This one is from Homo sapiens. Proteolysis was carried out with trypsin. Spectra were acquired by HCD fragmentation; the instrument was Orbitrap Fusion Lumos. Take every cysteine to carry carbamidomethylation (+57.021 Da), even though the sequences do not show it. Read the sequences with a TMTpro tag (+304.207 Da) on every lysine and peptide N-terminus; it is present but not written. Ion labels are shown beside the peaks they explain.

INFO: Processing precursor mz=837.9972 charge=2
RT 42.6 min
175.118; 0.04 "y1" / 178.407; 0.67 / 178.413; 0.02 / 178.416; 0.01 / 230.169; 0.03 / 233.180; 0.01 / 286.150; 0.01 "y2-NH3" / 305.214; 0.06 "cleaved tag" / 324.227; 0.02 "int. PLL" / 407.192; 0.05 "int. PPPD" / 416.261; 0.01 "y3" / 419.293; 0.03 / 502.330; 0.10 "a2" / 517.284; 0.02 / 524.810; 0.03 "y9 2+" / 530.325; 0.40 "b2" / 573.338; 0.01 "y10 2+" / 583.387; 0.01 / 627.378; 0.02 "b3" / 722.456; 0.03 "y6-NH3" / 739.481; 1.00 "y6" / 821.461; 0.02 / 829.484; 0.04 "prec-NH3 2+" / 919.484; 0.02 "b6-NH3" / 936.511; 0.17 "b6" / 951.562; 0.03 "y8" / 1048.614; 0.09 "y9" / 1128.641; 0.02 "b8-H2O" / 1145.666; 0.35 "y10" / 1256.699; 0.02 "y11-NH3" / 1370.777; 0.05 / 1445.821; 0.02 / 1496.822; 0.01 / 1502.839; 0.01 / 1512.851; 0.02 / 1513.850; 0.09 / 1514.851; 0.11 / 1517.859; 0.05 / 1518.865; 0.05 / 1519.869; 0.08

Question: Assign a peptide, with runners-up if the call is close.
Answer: PQPPPDPLLLQR (prob. 99%)

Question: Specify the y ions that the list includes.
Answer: y1, y3, y6, y8, y9 and y10.

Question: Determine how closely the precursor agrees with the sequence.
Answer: Using the theoretical m/z of 837.9967, one obtains an error of +0.5 ppm.

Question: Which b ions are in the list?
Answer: b2, b3 and b6.